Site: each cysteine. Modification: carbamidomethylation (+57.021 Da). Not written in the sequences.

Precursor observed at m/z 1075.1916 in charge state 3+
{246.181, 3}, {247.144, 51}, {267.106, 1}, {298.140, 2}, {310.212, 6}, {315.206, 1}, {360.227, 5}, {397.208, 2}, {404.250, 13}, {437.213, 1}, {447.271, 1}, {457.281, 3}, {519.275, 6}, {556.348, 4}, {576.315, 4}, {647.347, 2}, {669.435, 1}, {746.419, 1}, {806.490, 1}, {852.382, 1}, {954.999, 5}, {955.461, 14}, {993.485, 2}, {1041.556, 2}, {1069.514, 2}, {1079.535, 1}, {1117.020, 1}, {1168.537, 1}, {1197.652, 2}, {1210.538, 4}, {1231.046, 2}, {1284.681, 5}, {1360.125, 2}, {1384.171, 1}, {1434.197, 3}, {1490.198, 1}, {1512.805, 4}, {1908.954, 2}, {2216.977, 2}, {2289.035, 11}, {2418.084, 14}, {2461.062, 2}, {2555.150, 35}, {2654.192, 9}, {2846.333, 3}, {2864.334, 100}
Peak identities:
246.181 → y2+ +VK
404.250 → y4+ +SA
519.275 → y5+ +D
1079.535 → y10+
2289.035 → y20+
2418.084 → y21+ +E
2555.150 → y22+ +H
2654.192 → y23+ +V
2864.334 → y25+ +PL
247.144 → b2+ +VF
360.227 → b3+ +I
457.281 → b4+ +P
669.435 → b6+ +LV
806.490 → b7+ +H
2846.333 → y25-H2O+
1069.514 → precursor-NH3+++
267.106 → internal HE
310.212 → internal PLV
437.213 → internal VHEA
447.271 → internal PLVH
576.315 → internal PLVHE
647.347 → internal PLVHEA
Leading candidate: VFIPLVHEAVYCMERDNASMTQIDSAVK - 0.90
Elemental formula: C140H223N37O44S3
Precursor mass error: +0.6 ppm
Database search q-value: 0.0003
Source protein: Hydroxyacyl-CoA dehydrogenase (NVIE_010920, A0A060HP25)
Position in protein: 196-223
Taxon: Nitrososphaera viennensis
Order not fixed by the main ion series: V1-F2, A9-A18, S19-I23, S25-A26, V27-K28

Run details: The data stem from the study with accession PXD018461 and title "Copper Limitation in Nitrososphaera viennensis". Species sampled: Nitrososphaera viennensis EN76. The sample: strain: EN76; material: cells; treatment: copper limitation (TETA chelator); time: 13 days; extract: TRIzol protein extract. The protein sample was treated with trypsin for digestion. Data acquired on Q Exactive Plus. Fragments with a clear isotope pattern were recalculated as singly charged ions.